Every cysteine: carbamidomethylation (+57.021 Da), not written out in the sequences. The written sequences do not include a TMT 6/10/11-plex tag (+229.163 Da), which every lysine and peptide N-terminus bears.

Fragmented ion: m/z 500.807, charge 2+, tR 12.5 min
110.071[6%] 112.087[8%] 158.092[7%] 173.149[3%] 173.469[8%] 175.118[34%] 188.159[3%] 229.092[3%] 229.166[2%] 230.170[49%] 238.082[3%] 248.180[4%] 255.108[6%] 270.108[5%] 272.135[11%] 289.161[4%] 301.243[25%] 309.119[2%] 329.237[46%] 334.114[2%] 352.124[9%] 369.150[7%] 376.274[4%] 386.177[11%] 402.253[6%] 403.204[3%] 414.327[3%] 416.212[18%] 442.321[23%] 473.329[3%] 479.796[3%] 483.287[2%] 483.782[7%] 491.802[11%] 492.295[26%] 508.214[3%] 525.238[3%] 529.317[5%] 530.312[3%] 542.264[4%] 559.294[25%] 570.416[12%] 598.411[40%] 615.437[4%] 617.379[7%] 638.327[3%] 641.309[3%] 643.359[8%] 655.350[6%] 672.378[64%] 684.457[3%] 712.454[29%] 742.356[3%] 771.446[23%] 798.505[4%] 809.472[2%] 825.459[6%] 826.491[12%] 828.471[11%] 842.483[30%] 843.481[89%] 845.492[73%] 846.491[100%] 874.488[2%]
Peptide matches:
1. VIGVNNR, fairly high
Calculated mass: 999.6028 Da | Matched intensity: 49% | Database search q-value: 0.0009 | Source protein: Multifunctional tryptophan biosynthesis protein (CTHT_0070860, G0SFH6) | Taxon: Chaetomium thermophilum | Neutral mass: 999.599 Da | Order not shown by the fragments: G3-V4
Marked peaks:
112.087 imm(R-NH3)
158.092 y1-NH3+
175.118 y1+
229.092 int(NN)
230.170 whole tag
272.135 y2-NH3+
289.161 y2+
301.243 a1+
329.237 b1+
386.177 y3-NH3+
403.204 y3+
414.327 a2+
442.321 b2+
491.802 parent-H2O++
492.295 parent-NH3++
542.264 y5-NH3+
559.294 y5+
570.416 a4+
598.411 b4+
655.350 y6-NH3+
672.378 y6+
684.457 a5+
712.454 b5+
798.505 a6+
809.472 b6-NH3+
826.491 b6+
Probably mixed in: DALNLTNQHSR (3+), giving b3+ 529.317, y5+ 641.309, b4+ 643.359, y6+ 742.356

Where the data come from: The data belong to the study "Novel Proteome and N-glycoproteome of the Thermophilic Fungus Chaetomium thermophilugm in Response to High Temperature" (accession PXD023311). Organism: Thermochaetoides thermophila. The sample: strain: CGMCC 3.17990; material: mycelium; medium: CCM medium; time: 3 days growth; temperature: 30, 50 and 55 °C mixed in one TMT set; fraction: 6. The protease used was trypsin. Tandem mass spectra were obtained on Q Exactive Plus by means of HCD fragmentation.